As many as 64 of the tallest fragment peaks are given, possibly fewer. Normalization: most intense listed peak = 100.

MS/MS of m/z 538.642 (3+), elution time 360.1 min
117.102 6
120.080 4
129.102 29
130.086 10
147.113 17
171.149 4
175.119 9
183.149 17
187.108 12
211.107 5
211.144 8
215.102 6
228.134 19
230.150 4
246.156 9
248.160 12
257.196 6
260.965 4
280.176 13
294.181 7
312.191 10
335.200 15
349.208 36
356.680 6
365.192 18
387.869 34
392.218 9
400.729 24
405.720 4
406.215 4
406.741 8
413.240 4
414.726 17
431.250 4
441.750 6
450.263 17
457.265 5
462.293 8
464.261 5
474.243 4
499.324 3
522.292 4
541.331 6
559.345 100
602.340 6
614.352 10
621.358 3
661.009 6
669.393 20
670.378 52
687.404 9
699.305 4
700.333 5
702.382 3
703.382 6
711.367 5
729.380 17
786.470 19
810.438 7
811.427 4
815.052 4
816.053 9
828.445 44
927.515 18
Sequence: KKELDDVVQPITTK
Est. probability: 0.99
Chemical formula: C71H124N18O24
Theoretical neutral mass: 1612.9036 Da
Intensity explained: 75%
Cleavages seen: 11 of 13
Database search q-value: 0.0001
Protein: Endoplasmic reticulum chaperone BIP (TRIADDRAFT_63625, B3RNC0)
Residues: 621-634
Observed mass: 1612.904 Da
Order not fixed by the main ion series: E3-L4
Assignments: [(129.102, "b2++"), (130.086, "y1-NH3"), (147.113, "y1"), (183.149, "internal PI-CO"), (187.108, "internal DV-CO"), (211.144, "internal PI"), (215.102, "internal DV"), (228.134, "internal VQ"), (230.150, "y2-H2O"), (248.160, "y2"), (257.196, "b2"), (280.176, "y5++"), (294.181, "internal PIT-H2O"), (312.191, "internal PIT"), (335.200, "y6-H2O++"), (349.208, "y3"), (356.680, "b6-NH3++"), (365.192, "b6++"), (405.720, "b7-H2O++"), (406.215, "b7-NH3++"), (413.240, "internal PITT"), (414.726, "b7++"), (462.293, "y4"), (464.261, "b8++"), (499.324, "b4"), (541.331, "y5-H2O"), (559.345, "y5"), (614.352, "b5"), (669.393, "y6-H2O"), (670.378, "y6-NH3"), (687.404, "y6"), (711.367, "b6-H2O"), (729.380, "b6"), (786.470, "y7"), (810.438, "b7-H2O"), (811.427, "b7-NH3"), (828.445, "b7"), (927.515, "b8")]

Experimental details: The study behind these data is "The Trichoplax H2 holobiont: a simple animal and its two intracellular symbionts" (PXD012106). Taxon: Trichoplax sp. H2. Conditions of this sample: material: whole animals. Protein cleavage by trypsin. Spectra were acquired by HCD fragmentation; the instrument was Q Exactive.